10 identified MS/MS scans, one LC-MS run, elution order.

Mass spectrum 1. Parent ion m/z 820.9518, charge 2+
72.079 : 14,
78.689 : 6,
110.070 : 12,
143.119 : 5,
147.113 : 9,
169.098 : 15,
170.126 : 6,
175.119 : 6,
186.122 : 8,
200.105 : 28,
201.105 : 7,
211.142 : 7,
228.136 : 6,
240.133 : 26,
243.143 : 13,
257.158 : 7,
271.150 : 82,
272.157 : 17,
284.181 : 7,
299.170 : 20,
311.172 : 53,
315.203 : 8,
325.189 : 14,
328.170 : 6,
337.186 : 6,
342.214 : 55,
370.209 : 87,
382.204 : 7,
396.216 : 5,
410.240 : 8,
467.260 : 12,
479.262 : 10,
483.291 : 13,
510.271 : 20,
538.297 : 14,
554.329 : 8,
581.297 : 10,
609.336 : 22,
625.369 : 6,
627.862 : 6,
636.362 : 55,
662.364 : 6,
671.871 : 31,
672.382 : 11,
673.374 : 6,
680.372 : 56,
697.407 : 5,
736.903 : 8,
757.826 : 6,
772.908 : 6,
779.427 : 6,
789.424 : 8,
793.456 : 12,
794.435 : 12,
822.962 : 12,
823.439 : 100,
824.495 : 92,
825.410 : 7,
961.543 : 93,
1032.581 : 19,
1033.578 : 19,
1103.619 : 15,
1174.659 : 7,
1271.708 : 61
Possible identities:
* VAGAAPAAAPAPAAAPAPAK (prob. 99%)
Peak assignments: 147.113 y1, 315.203 y3, 483.291 y5, 554.329 y6, 625.369 y7, 793.456 y9, 961.543 y11, 1032.581 y12, 1103.619 y13, 1174.659 y14, 1271.708 y15, 636.362 y15++, 671.871 y16++, 228.136 b3, 299.170 b4, 370.209 b5, 467.260 b6, 538.297 b7, 609.336 b8, 680.372 b9, 662.364 b9-H2O, 143.119 a2, 342.214 a5, 169.098 AP internal, 200.105 AGA internal, 240.133 AAP internal, 311.172 AAPA internal, 337.186 APAP internal, 479.262 PAAAPA internal, 72.079 imm V, 1033.578 y12 isotope

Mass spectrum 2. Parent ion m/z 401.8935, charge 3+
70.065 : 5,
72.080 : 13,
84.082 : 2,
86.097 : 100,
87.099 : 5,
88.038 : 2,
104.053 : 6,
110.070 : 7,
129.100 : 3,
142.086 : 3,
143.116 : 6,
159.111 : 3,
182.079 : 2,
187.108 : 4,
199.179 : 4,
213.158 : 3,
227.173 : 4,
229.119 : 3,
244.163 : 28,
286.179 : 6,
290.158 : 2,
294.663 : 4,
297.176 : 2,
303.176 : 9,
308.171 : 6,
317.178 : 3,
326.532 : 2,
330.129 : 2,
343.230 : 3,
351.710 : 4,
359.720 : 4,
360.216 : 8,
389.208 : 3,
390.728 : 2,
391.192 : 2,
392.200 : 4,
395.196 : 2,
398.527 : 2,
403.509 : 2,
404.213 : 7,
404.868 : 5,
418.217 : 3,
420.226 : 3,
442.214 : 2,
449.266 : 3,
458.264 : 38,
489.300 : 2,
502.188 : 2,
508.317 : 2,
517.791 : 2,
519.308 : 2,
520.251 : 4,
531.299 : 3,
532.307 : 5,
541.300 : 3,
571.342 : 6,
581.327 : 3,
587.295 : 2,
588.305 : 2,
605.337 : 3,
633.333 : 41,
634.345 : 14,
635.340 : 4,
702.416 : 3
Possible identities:
* GIHPDLIDVPK (prob. 99%)
Peak assignments: 244.163 y2, 343.230 y3, 458.264 y4, 571.342 y5, 286.179 y5++, 308.171 b3, 520.251 b5, 633.333 b6, 317.178 b6++, 290.158 b3-H2O, 143.116 a2, 605.337 a6, 229.119 DL internal, 70.065 imm P, 72.080 imm V, 84.082 imm K-NH3, 86.097 imm L/I, 88.038 imm D, 110.070 imm H, 87.099 imm L/I isotope

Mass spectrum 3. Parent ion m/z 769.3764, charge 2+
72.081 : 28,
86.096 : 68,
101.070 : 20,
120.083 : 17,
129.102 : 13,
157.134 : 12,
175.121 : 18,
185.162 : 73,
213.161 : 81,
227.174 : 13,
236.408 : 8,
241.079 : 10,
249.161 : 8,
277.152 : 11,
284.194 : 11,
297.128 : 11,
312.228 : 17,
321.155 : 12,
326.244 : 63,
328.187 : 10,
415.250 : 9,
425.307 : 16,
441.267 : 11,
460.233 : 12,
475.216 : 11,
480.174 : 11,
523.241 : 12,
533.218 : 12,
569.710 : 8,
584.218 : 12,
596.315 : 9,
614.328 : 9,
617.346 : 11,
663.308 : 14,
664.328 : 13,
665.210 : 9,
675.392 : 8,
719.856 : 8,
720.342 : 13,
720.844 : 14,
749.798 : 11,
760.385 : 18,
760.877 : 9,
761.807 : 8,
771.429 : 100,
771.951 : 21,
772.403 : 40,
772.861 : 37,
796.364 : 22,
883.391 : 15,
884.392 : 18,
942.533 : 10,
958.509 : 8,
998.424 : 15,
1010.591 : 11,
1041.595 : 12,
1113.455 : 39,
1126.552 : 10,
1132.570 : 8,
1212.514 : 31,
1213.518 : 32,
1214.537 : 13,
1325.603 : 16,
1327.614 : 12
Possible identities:
* VLIVDDSPTEMYR (prob. 99%)
Peak assignments: 175.121 y1, 796.364 y6, 883.391 y7, 998.424 y8, 1113.455 y9, 1212.514 y10, 1325.603 y11, 663.308 y11++, 719.856 y12++, 213.161 b2, 326.244 b3, 425.307 b4, 321.155 y2-NH3, 185.162 a2, 760.385 parent-H2O++, 760.877 parent-NH3++, 227.174 LI internal, 328.187 IVD internal, 72.081 imm V, 86.096 imm L/I, 1213.518 y10 isotope

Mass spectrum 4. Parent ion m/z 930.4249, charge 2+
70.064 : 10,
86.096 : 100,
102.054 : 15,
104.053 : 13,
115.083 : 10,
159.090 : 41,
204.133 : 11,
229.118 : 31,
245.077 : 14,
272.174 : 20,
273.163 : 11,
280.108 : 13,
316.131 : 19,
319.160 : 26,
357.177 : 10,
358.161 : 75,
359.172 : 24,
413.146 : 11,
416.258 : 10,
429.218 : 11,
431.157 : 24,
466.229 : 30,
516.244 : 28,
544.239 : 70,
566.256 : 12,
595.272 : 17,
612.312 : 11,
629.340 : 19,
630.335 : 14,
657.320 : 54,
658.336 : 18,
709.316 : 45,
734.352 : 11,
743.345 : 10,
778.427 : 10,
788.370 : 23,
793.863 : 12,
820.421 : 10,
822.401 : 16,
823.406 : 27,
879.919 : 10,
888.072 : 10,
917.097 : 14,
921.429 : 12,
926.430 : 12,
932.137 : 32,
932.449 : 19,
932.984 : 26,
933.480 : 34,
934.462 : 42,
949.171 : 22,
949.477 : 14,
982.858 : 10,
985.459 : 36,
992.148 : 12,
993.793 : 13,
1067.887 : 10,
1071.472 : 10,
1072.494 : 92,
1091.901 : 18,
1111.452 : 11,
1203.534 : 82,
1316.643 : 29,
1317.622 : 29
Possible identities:
* IDEWLMSYLNEFDGK (prob. 99%)
Peak assignments: 204.133 y2, 319.160 y3, 466.229 y4, 595.272 y5, 709.316 y6, 822.401 y7, 985.459 y8, 1072.494 y9, 1203.534 y10, 229.118 b2, 358.161 b3, 544.239 b4, 657.320 b5, 788.370 b6, 743.345 y12-NH3++, 516.244 a4, 921.429 parent-H2O++, 245.077 DE internal, 316.131 EW internal, 357.177 LNE internal, 413.146 DEW-H2O internal, 431.157 DEW internal, 86.096 imm L/I, 102.054 imm E, 104.053 imm M, 159.090 imm W

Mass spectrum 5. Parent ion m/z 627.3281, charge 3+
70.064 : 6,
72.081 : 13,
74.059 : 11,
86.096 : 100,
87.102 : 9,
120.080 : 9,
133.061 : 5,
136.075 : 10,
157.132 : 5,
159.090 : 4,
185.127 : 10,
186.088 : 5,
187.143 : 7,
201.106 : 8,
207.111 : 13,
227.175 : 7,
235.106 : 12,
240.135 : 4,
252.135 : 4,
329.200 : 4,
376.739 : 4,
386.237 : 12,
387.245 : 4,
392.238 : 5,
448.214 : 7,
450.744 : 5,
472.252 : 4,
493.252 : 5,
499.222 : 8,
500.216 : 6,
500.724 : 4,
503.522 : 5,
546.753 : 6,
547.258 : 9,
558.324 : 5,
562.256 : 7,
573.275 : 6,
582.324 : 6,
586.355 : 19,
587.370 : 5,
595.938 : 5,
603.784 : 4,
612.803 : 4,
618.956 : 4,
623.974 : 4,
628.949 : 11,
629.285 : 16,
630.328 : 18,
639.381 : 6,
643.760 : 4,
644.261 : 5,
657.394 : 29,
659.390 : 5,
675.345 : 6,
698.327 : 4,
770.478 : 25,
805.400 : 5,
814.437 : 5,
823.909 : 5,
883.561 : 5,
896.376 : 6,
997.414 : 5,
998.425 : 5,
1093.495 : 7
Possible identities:
* AYNFEEAATLLASLPAAK (prob. 90%)
Peak assignments: 74.059 y1++, 386.237 y4, 586.355 y6, 657.394 y7, 329.200 y7++, 770.478 y8, 883.561 y9, 235.106 b2, 896.376 b8, 997.414 b9, 639.381 y7-H2O, 376.739 y8-H2O++, 814.437 y16-H2O++, 1093.495 b10-NH3, 207.111 a2, 157.132 LA-CO internal, 185.127 LA internal, 227.175 LL internal, 240.135 PAA internal, 70.064 imm P, 86.096 imm L/I, 120.080 imm F, 136.075 imm Y, 998.425 b9 isotope

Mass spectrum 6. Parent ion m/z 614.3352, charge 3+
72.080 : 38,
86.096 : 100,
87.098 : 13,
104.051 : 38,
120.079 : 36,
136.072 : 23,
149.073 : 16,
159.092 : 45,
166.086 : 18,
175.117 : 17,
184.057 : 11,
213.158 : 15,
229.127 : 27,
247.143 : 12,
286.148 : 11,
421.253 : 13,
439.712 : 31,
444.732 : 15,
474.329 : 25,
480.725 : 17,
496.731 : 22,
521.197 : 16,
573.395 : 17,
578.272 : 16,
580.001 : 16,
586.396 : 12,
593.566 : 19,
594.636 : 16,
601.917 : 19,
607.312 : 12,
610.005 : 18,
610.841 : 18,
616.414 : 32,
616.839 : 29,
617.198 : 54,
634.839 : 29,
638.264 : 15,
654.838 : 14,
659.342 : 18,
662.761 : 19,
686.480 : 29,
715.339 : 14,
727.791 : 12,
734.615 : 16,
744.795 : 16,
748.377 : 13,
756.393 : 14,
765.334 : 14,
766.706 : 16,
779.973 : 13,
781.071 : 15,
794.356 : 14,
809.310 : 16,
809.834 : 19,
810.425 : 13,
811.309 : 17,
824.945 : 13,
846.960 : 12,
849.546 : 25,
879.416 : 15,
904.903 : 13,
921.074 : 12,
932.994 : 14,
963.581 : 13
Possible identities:
* MQGHPDVINYLVTLLK (prob. 90%)
Peak assignments: 474.329 y4, 573.395 y5, 686.480 y6, 849.546 y7, 963.581 y8, 765.334 b7, 439.712 b8++, 496.731 b9++, 578.272 b10++, 846.960 y15-NH3++, 72.080 imm V, 86.096 imm L/I, 104.051 imm M

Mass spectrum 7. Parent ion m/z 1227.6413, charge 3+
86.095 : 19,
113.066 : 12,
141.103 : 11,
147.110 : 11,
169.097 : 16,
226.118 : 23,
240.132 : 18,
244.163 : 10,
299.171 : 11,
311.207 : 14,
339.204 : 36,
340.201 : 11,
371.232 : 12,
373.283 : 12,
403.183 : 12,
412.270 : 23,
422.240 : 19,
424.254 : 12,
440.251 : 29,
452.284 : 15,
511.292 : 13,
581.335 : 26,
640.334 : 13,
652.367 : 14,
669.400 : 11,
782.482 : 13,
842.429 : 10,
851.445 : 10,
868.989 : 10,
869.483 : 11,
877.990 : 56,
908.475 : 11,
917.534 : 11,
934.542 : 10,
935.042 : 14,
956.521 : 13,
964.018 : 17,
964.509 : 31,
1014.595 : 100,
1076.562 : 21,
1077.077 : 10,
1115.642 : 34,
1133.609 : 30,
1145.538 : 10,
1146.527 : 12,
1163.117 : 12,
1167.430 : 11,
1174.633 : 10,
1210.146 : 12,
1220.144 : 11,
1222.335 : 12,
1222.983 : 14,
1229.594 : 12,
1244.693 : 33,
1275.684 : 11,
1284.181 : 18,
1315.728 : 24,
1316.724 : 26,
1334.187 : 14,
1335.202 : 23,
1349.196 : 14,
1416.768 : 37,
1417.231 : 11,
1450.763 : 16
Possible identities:
* GTVLNLALGFSHPVDYELPAGITAETPSQTDILIK (prob. 90%)
Peak assignments: 147.110 y1, 373.283 y3, 917.534 y8, 1014.595 y9, 1115.642 y10, 1244.693 y11, 1315.728 y12, 1416.768 y13, 877.990 y17++, 934.542 y18++, 371.232 b4, 669.400 b7, 782.482 b8, 964.018 b18++, 1076.562 b21++, 1334.187 b26++, 868.989 y17-H2O++, 869.483 y17-NH3++, 240.132 b3-H2O, 581.335 b6-NH3, 652.367 b7-NH3, 1174.633 b23-H2O++, 1210.146 b24-H2O++, 1417.231 b28-H2O++, 141.103 PA-CO internal, 169.097 PA internal, 226.118 PAG internal, 339.204 LPAG internal, 403.183 TAET internal, 440.251 PAGIT internal, 511.292 PAGITA internal, 86.095 imm L/I, 935.042 y18++ isotope, 1316.724 y12 isotope

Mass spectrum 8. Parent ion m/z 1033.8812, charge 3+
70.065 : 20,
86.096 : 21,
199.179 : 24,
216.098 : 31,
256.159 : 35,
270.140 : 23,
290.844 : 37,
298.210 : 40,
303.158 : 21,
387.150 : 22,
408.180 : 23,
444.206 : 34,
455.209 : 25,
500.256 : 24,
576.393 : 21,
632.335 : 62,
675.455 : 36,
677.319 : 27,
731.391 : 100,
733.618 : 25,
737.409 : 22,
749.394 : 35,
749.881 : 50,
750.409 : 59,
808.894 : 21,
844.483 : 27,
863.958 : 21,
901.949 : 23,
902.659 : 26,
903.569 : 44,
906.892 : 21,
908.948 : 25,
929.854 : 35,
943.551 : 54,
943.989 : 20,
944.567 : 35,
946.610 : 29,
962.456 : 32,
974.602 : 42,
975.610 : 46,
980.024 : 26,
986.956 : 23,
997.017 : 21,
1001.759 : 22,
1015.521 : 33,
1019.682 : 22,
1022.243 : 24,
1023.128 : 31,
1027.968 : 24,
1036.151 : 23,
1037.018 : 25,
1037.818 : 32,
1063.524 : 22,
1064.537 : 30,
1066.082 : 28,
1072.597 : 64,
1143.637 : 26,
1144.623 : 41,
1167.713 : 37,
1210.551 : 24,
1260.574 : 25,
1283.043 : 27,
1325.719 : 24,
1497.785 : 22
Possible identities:
* VLLHLVDIAPLDESSPADAAEVIVNELTR (prob. 90%)
Peak assignments: 632.335 y5, 731.391 y6, 844.483 y7, 943.551 y8, 1072.597 y9, 1143.637 y10, 1497.785 y14, 749.394 y14++, 1063.524 y20++, 576.393 b5, 675.455 b6, 903.569 b8, 974.602 b9, 946.610 a9, 387.150 DAAE internal, 70.065 imm P, 86.096 imm L/I, 975.610 b9 isotope

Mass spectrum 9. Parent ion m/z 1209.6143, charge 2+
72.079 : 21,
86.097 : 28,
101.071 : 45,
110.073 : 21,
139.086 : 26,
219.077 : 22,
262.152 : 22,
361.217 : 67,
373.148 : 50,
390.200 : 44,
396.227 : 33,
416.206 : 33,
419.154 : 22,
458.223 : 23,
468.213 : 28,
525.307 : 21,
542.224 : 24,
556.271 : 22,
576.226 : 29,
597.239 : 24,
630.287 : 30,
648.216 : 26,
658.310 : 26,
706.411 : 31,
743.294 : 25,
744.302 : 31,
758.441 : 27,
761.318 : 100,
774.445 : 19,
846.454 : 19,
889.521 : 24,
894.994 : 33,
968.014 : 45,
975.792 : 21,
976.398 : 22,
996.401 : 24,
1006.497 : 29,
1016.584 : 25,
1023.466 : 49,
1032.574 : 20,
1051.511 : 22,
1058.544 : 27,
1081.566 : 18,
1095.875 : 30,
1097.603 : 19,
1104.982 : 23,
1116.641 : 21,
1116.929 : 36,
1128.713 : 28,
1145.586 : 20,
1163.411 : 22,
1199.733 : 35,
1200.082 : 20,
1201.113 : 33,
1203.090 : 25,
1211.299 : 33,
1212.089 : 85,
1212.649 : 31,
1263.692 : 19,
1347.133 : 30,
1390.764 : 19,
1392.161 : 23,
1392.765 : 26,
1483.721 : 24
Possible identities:
* EGADLGSMPVAQFVELLTQAVSR (prob. 90%)
Peak assignments: 262.152 y2, 361.217 y3, 774.445 y7, 1016.584 y9, 1390.764 y12, 894.994 y16++, 761.318 b8, 468.213 b5-H2O, 743.294 b8-H2O, 1201.113 parent-NH3++, 396.227 PVAQ internal, 72.079 imm V, 86.097 imm L/I, 101.071 imm Q

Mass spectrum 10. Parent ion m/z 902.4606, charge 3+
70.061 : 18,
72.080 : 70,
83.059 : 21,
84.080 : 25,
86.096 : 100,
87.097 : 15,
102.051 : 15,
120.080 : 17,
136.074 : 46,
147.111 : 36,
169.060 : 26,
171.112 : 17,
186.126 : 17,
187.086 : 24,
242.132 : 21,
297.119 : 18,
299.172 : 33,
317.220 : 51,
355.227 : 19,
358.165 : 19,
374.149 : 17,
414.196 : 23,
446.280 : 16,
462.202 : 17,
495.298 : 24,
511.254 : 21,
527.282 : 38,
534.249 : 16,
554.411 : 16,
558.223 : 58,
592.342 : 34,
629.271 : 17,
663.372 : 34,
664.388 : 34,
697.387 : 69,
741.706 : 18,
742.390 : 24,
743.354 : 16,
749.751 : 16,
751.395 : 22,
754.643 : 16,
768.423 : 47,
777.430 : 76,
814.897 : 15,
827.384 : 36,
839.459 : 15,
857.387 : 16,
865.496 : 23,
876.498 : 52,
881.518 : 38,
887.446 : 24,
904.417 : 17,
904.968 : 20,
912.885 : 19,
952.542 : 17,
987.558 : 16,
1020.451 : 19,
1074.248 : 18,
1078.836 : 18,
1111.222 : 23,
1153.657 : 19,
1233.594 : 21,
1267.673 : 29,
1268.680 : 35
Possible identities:
* ANIDLGLALAEDEIDYLVNAFQGLK (prob. 95%)
Peak assignments: 147.111 y1, 317.220 y3, 592.342 y5, 663.372 y6, 777.430 y7, 876.498 y8, 495.298 y9++, 1267.673 y11, 299.172 b3, 414.196 b4, 527.282 b5, 697.387 b7, 768.423 b8, 881.518 b9, 952.542 b10, 169.060 b2-NH3, 751.395 b8-NH3, 171.112 LG internal, 72.080 imm V, 84.080 imm K-NH3, 86.096 imm L/I, 120.080 imm F, 136.074 imm Y, 1268.680 y11 isotope

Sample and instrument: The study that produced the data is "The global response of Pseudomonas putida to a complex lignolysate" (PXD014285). The analysed material came from Pseudomonas putida KT2440. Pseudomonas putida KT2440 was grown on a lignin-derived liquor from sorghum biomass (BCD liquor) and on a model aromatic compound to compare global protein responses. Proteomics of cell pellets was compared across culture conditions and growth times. Sample conditions: strain: KT2440; material: cell pellet; time: 10 hours. Proteolytic enzyme: trypsin. Spectra were acquired on 6550 iFunnel Q-TOF LC/MS.